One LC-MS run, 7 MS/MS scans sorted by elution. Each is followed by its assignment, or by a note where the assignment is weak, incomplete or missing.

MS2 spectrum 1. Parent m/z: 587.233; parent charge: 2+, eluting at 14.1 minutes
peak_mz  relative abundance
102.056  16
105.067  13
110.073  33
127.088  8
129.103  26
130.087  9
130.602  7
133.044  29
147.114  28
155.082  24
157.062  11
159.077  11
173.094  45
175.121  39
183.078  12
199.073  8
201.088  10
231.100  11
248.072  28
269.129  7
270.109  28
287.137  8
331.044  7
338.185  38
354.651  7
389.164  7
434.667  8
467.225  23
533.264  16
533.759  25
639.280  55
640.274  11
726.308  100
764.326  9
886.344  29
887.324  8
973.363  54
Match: Q(+0.98)ASC(+57.02)SGDEYR
Confidence: 99%
Share of listed intensity explained: 66%
Cleavages seen: 7 of 9
Residues whose order the peaks leave open: Q1-A2, G6-D7
Labelled peaks: y1 = 175.121; y2 = 338.185; y3 = 467.225; y5 = 639.280; y6 = 726.308; y7 = 886.344; y8 = 973.363; b2 = 201.088; y6-H2O 2+ = 354.651; y7-H2O 2+ = 434.667; b2-H2O = 183.078; b3-H2O = 270.109; a1 = 102.056; a2 = 173.094; int(AS) = 159.077; int(SC(+57.02)) = 248.072; imm C(cam) = 133.044

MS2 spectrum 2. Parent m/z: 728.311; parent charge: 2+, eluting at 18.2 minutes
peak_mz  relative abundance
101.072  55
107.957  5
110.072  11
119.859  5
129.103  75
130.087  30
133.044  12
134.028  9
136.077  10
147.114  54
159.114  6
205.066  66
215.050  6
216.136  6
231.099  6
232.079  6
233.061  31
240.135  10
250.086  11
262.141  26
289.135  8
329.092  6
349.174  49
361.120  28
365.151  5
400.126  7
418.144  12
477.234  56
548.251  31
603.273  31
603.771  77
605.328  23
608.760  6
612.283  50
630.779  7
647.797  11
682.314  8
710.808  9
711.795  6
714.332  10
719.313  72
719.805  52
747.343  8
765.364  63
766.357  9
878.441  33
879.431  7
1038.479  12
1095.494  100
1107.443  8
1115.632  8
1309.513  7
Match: C(+57.02)AQ(+0.98)GC(+57.02)IC(+57.02)KGASDK
Confidence: 99%
Share of listed intensity explained: 67%
Cleavages seen: 10 of 12
Residues whose order the peaks leave open: C1-A2, G9-A10
Labelled peaks: y1 = 147.114; y2 = 262.141; y3 = 349.174; y5 = 477.234; y6 = 605.328; y7 = 765.364; y8 = 878.441; y9 = 1038.479; y10 = 1095.494; y10 2+ = 548.251; b2 = 232.079; b3 = 361.120; b4 = 418.144; b10 = 1107.443; b12 = 1309.513; y1-H2O = 129.103; y1-NH3 = 130.087; y7-H2O = 747.343; y11-H2O 2+ = 603.771; b4-H2O = 400.126; a1 = 133.044; prec-H2O 2+ = 719.313; prec-NH3 2+ = 719.805; int(C(+57.02)K) = 289.135

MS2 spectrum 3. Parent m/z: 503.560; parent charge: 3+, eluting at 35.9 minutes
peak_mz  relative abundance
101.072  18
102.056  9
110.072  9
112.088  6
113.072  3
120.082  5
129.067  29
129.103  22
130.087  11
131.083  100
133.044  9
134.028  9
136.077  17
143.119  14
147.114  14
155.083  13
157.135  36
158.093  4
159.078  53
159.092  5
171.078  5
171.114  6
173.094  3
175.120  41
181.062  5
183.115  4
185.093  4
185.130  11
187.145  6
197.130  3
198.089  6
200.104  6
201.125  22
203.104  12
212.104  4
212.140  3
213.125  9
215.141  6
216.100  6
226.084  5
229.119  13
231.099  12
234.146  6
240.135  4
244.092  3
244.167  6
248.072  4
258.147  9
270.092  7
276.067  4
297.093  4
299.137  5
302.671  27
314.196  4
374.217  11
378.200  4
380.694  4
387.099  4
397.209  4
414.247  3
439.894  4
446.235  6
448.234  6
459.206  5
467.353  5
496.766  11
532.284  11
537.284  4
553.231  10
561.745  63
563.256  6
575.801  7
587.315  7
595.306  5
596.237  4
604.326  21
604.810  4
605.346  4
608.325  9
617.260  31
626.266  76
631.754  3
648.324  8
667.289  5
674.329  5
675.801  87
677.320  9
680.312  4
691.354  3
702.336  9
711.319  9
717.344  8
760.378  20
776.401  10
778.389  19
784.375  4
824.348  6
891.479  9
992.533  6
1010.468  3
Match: SAVENC(+57.02)Q(+0.98)DSWRR
Confidence: 60%
Alternatives: SAVEN(+0.98)C(+57.02)QDSWRR - 40%
Labelled peaks for the leading candidate: y1 = 175.120; y4 2+ = 302.671; y8 2+ = 561.745; y9 2+ = 626.266; y10 2+ = 675.801; y11 2+ = 711.319; b2 = 159.078; b3 = 258.147; y1-NH3 = 158.093; y2-NH3 = 314.196; y4-NH3 = 587.315; y5-NH3 = 702.336; y8-NH3 2+ = 553.231; y9-H2O 2+ = 617.260; y10-NH3 2+ = 667.289; b3-H2O = 240.135; a2 = 131.083; int(AV-CO) = 143.119; int(AV) = 171.114; int(VE-CO) = 201.125; int(EN-CO) = 216.100; int(EN-H2O) = 226.084; int(VE) = 229.119; int(EN) = 244.092; imm E = 102.056; imm R-NH3 = 112.088; imm C(cam) = 133.044; imm W = 159.092

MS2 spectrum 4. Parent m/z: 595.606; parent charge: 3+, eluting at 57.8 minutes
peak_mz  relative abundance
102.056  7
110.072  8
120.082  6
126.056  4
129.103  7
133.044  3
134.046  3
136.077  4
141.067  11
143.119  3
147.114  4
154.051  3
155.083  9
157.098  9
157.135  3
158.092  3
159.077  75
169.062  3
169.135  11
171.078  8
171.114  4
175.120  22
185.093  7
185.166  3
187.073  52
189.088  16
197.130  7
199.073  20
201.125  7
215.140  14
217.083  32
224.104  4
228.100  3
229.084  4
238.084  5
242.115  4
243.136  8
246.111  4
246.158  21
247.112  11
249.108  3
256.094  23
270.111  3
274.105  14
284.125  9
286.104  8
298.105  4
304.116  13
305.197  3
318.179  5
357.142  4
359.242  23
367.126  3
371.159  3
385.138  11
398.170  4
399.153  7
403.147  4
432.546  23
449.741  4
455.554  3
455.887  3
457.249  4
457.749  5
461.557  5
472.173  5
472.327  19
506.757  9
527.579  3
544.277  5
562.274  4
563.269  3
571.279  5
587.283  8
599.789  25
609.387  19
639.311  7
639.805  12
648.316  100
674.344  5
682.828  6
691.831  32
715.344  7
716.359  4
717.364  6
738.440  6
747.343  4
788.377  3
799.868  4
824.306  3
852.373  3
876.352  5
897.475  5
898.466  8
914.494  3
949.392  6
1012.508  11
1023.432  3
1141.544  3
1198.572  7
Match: DASESPGENC(+57.02)Q(+0.98)HLLAR
Confidence: 90%
Alternatives: DASESPGEN(+0.98)C(+57.02)QHLLAR - 5%
Share of listed intensity explained: 71%
Cleavages seen: 13 of 15
Residues whose order the peaks leave open: D1-A2, C10-Q11
Labelled peaks for the leading candidate: y1 = 175.120; y2 = 246.158; y3 = 359.242; y4 = 472.327; y5 = 609.387; y5 2+ = 305.197; y7 = 898.466; y8 = 1012.508; y8 2+ = 506.757; y9 = 1141.544; y9 2+ = 571.279; y10 = 1198.572; y10 2+ = 599.789; y11 2+ = 648.316; y12 2+ = 691.831; y14 2+ = 799.868; b2 = 187.073; b3 = 274.105; b4 = 403.147; y1-NH3 = 158.092; y9-H2O 2+ = 562.274; y11-H2O 2+ = 639.311; y11-NH3 2+ = 639.805; y12-H2O 2+ = 682.828; y13-H2O 2+ = 747.343; b2-H2O = 169.062; b3-H2O = 256.094; b4-H2O = 385.138; b5-H2O = 472.173; a2 = 159.077; a3 = 246.111; int(PG) = 155.083; int(SP-CO) = 157.098; int(SP) = 185.093; int(SE-CO) = 189.088; int(SE-H2O) = 199.073; int(SE) = 217.083; int(SPG-H2O) = 224.104; int(SPG) = 242.115; int(PGE) = 284.125; int(SES-H2O) = 286.104; int(SES) = 304.116; int(ESPG) = 371.159; int(PGEN) = 398.170; imm E = 102.056; imm H = 110.072; imm C(cam) = 133.044

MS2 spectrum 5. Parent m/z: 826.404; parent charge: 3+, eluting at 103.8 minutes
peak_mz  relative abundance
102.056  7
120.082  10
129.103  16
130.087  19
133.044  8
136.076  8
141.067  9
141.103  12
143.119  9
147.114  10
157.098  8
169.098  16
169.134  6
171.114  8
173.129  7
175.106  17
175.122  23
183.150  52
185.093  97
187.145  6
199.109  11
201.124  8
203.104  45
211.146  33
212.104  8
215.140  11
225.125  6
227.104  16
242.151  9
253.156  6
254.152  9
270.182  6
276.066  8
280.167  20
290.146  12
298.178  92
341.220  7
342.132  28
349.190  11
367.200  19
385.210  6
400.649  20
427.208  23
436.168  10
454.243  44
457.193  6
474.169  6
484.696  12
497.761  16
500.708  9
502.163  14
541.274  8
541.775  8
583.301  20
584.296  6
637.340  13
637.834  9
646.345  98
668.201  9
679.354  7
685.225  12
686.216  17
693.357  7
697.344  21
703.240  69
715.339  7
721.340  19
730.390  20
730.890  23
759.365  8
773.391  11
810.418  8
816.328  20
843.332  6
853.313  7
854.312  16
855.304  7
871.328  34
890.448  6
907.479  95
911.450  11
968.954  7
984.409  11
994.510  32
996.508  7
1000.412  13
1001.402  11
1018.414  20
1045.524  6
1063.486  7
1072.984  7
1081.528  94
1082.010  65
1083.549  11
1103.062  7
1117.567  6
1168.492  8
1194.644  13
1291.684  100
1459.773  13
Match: TTLPQDC(+57.02)SN(+0.98)PAPLSSPLNGVHDR
Confidence: 95%
Share of listed intensity explained: 68%
Cleavages seen: 16 of 22
Residues whose order the peaks leave open: P4-Q5, C7-N9, P10-A11, G19-V20
Labelled peaks: y1 = 175.122; y2 = 290.146; y3 = 427.208; y5 = 583.301; y6 = 697.344; y7 = 810.418; y8 = 907.479; y8 2+ = 454.243; y9 = 994.510; y9 2+ = 497.761; y10 = 1081.528; y10 2+ = 541.274; y11 = 1194.644; y12 = 1291.684; y12 2+ = 646.345; y14 = 1459.773; y14 2+ = 730.390; y17 2+ = 911.450; y18 2+ = 968.954; y20 3+ = 721.340; b2 = 203.104; b9 = 1018.414; y8-NH3 = 890.448; y12-H2O 2+ = 637.340; y12-NH3 2+ = 637.834; y20-NH3 2+ = 1072.984; b2-H2O = 185.093; b3-H2O = 298.178; b9-H2O = 1000.412; b9-NH3 = 1001.402; b11-H2O = 1168.492; a2 = 175.106; int(GV-CO) = 129.103; int(PA-CO) = 141.103; int(GV) = 157.098; int(PA) = 169.098; int(LS-CO) = 173.129; int(LP-CO) = 183.150; int(TL-CO) = 187.145; int(LS) = 201.124; int(LP) = 211.146; int(TL) = 215.140; int(DC(+57.02)) = 276.066; int(PLSS) = 385.210; int(PQDC(+57.02)SN(+0.98)) = 703.240; imm C(cam) = 133.044; y10 2+ 13C = 541.775; y14 2+ 13C = 730.890

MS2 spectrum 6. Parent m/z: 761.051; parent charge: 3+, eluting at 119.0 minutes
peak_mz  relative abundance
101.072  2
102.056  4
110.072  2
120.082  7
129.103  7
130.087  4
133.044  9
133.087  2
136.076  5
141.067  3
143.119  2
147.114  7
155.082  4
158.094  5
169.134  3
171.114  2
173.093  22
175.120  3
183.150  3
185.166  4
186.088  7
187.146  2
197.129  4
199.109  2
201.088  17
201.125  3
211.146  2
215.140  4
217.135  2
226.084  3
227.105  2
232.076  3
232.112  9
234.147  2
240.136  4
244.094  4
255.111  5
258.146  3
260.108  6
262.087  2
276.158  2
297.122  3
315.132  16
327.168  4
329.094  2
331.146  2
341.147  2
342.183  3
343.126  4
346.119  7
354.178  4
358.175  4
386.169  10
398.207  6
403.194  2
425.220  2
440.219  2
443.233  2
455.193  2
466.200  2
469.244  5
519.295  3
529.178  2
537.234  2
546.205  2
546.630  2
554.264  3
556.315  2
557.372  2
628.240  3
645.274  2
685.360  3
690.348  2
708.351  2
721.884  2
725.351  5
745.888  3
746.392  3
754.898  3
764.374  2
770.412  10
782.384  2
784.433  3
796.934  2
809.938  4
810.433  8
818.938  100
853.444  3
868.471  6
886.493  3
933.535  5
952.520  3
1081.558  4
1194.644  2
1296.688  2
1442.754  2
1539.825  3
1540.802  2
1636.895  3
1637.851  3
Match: AENAC(+57.02)VPPFTIEVKANTYEK
Confidence: 99%
Share of listed intensity explained: 70%
Cleavages seen: 14 of 19
Residues whose order the peaks leave open: A1-E2, F9-T10, A15-Y18
Labelled peaks: y1 = 147.114; y2 = 276.158; y6 = 725.351; y7 = 853.444; y8 = 952.520; y9 = 1081.558; y10 = 1194.644; y12 = 1442.754; y12 2+ = 721.884; y13 = 1539.825; y13 2+ = 770.412; y14 2+ = 818.938; y15 2+ = 868.471; b2 = 201.088; b3 = 315.132; b4 = 386.169; b5 = 546.205; b6 = 645.274; y1-H2O = 129.103; y1-NH3 = 130.087; y2-H2O = 258.146; y14-H2O 2+ = 809.938; b3-H2O = 297.122; b5-NH3 = 529.178; b6-NH3 = 628.240; a2 = 173.093; a4 = 358.175; int(NA-CO) = 158.094; int(VP-CO) = 169.134; int(NA) = 186.088; int(TI-CO) = 187.146; int(VP) = 197.129; int(TI) = 215.140; int(EN-H2O) = 226.084; int(AC(+57.02)) = 232.076; int(C(+57.02)V-CO) = 232.112; int(EN) = 244.094; int(C(+57.02)V) = 260.108; int(AC(+57.02)V) = 331.146; int(PPF) = 342.183; int(NAC(+57.02)) = 346.119; int(PPFT) = 443.233; int(PPFTI) = 556.315; int(PPFTIE) = 685.360; imm E = 102.056; imm F = 120.082; imm C(cam) = 133.044; imm Y = 136.076

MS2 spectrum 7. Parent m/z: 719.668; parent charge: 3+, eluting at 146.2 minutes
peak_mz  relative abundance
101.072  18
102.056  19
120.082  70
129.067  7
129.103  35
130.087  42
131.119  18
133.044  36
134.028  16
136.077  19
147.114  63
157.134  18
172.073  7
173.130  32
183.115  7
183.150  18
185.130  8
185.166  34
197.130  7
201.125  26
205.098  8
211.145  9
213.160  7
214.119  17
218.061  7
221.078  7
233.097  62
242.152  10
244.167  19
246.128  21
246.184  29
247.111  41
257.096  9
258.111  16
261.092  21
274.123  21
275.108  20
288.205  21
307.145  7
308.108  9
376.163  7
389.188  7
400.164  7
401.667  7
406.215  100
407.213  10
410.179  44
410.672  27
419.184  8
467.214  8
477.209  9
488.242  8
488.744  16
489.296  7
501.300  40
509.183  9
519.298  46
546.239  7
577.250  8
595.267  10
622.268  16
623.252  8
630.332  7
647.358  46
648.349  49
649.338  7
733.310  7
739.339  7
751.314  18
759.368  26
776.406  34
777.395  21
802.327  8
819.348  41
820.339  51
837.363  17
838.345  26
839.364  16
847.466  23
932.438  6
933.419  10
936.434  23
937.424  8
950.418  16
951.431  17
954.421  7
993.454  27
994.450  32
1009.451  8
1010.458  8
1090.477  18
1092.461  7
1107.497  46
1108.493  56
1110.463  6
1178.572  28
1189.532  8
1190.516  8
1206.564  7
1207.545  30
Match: LC(+57.02)GSGFQ(+0.98)SIVNGC(+57.02)QEIC(+57.02)VK
Confidence: 80%
Alternatives: LC(+57.02)GSGFQSIVN(+0.98)GC(+57.02)QEIC(+57.02)VK - 15%
Labelled peaks for the leading candidate: y1 = 147.114; y2 = 246.184; y3 = 406.215; y4 = 519.298; y5 = 648.349; y6 = 776.406; y7 = 936.434; y8 = 993.454; y9 = 1107.497; y10 = 1206.564; b2 = 274.123; b6 = 622.268; b7 = 751.314; b8 = 838.345; b9 = 951.431; y1-H2O = 129.103; y1-NH3 = 130.087; y3-NH3 = 389.188; y5-H2O = 630.332; y6-NH3 = 759.368; y9-NH3 = 1090.477; y10-NH3 = 1189.532; y10-NH3 2+ = 595.267; b4-H2O = 400.164; b7-H2O = 733.310; b8-H2O = 820.339; b9-H2O = 933.419; a2 = 246.128; imm Q = 101.072; imm E = 102.056; imm F = 120.082; imm C(cam) = 133.044; y8 13C = 994.450; y9 13C = 1108.493

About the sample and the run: Sample species: Homo sapiens. Sample conditions: method: Q Exactive, LC-MS/MS. Peptides were produced with trypsin as the protease. Dissociation method: HCD.